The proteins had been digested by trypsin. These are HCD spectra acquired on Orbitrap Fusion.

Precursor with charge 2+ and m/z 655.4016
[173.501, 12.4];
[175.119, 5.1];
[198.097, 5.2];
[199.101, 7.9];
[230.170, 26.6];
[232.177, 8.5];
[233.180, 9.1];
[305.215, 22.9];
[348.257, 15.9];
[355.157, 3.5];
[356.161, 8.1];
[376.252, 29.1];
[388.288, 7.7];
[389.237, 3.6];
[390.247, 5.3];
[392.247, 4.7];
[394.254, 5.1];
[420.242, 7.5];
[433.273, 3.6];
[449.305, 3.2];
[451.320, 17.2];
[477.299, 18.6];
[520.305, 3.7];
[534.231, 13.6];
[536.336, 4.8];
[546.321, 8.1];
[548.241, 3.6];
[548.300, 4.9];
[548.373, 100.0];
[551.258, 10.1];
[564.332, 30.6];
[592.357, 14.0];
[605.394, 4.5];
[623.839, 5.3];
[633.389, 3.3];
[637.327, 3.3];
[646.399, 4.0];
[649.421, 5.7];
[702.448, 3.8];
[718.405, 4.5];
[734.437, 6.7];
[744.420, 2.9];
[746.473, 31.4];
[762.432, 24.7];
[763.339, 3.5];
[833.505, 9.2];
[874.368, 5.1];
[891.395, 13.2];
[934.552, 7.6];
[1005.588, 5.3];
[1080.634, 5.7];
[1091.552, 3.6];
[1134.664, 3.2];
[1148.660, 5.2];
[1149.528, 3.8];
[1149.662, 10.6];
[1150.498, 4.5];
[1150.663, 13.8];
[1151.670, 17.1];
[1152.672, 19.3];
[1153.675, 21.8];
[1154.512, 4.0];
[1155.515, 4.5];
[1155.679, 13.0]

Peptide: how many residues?
Residues: 7.

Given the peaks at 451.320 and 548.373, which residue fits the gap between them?
Gap of 97.053 observed, consistent with residue mass 97.053 for proline (P).

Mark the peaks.
305.215 = cleaved tag; 348.257 = a1; 376.252 = b1; 449.305 = a2; 451.320 = y1; 477.299 = b2; 536.336 = a3; 546.321 = b3-H2O; 548.373 = y2; 564.332 = b3; 646.399 = prec-H2O++; 649.421 = y3; 734.437 = a5; 744.420 = b5-H2O; 746.473 = y4; 762.432 = b5; 833.505 = y5; 934.552 = y6

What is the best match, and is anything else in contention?
(tmtpro)-ATSPTPK(tmtpro) - 98%

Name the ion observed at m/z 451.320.
It is y1 at m/z 451.320: the last residue (K), charge 1+.

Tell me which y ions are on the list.
y1, y2, y3, y4, y5 and y6.

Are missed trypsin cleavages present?
Zero missed sites.

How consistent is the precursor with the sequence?
The error is -0.9 ppm relative to the theoretical m/z of 655.4022.